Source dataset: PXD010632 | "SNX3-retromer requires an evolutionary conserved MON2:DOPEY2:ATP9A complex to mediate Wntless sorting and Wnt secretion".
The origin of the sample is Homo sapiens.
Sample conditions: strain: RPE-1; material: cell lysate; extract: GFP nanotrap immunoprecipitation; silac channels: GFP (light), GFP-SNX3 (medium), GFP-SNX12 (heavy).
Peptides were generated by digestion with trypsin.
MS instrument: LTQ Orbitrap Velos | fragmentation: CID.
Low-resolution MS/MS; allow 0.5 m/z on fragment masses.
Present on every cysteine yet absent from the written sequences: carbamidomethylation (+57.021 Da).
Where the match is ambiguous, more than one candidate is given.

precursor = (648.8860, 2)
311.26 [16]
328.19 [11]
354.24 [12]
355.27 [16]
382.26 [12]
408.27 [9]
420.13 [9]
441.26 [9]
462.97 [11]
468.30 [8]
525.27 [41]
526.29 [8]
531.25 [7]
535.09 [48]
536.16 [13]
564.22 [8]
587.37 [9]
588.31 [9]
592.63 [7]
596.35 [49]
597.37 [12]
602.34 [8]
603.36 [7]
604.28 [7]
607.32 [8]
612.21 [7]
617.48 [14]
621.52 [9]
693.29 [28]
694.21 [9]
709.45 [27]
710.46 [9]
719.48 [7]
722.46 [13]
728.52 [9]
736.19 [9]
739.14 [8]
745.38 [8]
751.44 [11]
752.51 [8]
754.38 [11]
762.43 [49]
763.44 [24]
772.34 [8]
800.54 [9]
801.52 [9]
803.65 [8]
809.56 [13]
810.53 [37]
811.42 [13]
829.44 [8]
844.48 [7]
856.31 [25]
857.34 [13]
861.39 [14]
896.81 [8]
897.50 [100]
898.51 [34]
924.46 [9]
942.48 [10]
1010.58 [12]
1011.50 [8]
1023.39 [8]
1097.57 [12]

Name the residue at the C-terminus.
Lysine, i.e. K.

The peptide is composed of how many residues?
Its length is 14 residues.

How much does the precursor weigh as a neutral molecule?
1295.757 Da, which is the difference m/z − 1.00728 multiplied by 2.

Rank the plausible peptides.
  AGASISTLAGLSLK[+8.0142], 0.99

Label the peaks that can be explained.
468.30 = y4, 525.27 = y5 +G, 596.35 = y6 +A, 709.45 = y7 +L, 810.53 = y8 +T, 897.50 = y9 +S, 1010.58 = y10 +I, 1097.57 = y11 +S, 588.31 = b7, 772.34 = b9 +LA, 829.44 = b10 +G, 942.48 = b11 +L, 604.28 = y13-H2O^2, 382.26 = b5-H2O, 754.38 = b9-H2O, 924.46 = b11-H2O, 355.27 = y3 or y7^2, 526.29 = y5+i, 597.37 = y6+i, 710.46 = y7+i, 898.51 = y9+i